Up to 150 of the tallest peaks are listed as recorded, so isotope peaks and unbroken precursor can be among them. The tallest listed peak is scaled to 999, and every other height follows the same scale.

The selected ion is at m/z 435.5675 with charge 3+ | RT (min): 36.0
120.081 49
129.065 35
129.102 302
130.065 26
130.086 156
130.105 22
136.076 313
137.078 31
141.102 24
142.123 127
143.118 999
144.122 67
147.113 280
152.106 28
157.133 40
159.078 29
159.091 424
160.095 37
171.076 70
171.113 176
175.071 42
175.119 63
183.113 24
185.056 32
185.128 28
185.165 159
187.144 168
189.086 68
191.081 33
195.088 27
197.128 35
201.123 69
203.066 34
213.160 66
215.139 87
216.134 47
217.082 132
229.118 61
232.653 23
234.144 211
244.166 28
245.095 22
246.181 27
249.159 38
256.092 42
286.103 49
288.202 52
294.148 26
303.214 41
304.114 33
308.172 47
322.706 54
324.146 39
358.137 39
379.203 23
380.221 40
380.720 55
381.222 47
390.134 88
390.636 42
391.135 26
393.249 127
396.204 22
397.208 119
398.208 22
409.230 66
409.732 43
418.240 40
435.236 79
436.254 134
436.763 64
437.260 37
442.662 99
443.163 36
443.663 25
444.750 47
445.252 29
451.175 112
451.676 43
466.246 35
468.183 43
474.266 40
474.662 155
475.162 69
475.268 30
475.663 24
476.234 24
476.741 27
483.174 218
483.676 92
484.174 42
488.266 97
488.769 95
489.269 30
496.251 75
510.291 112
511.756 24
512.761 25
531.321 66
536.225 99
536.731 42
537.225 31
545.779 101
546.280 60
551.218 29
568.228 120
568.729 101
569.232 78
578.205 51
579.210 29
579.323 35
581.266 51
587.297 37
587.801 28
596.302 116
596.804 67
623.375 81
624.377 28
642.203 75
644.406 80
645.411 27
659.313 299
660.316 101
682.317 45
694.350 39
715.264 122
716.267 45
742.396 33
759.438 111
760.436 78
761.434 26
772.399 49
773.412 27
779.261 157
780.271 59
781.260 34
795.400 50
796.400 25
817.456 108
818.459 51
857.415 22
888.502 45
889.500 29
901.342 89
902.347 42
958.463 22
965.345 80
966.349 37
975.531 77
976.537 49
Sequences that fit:
  ITDSAGHILYSK	0.99
Modified residues: none
Elemental formula: C58H93N15O19
Calculated monoisotopic mass: 1303.6772 Da
Intensity explained: 31%
Cleavages seen: 11 of 11
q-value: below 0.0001
From protein: Transmembrane emp24 domain-containing protein 10 (TMED10, P49755)
Measured neutral mass: 1303.681 Da
Assignments: 136.076: imm(Y); 129.102: y1-H2O; 147.113: y1; 234.144: y2; 187.144: a2; 130.086: y1-NH3; 397.208: y3; 596.302: y11(2+); 510.291: y4; 817.456: y7; 545.779: y10(2+); 488.266: y9(2+); 488.769: y9(2+)+i; 215.139: b2; 623.375: y5; 975.531: y9; 596.804: y11(2+)+i; 409.230: y7(2+); 546.280: y10(2+)+i; 380.720: y6(2+); 818.459: y7+i; 795.400: b8; 286.103: int(TDS-H2O); 976.537: y9+i; 308.172: int(GHI); 444.750: y8(2+); 216.134: y2-H2O; 381.222: y6(2+)+i; 682.317: b7; 409.732: y7(2+)+i; 587.297: y11-H2O(2+); 197.128: b2-H2O; 304.114: int(TDS); 137.078: imm(Y)+i; 489.269: y9(2+)+2i; 445.252: y8(2+)+i; 624.377: y5+i; 587.801: y11-H2O(2+)+i; 796.400: b8+i; 130.105: y1-H2O+i; 398.208: y3+i

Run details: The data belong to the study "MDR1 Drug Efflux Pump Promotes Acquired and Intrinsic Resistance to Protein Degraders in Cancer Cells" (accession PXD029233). The sample is from Homo sapiens. Sample conditions: strain: SUM159; material: cancer cells; resistance: MZ1-resistant; extract: total proteome. The digestion used trypsin. Fragment ions were generated by HCD.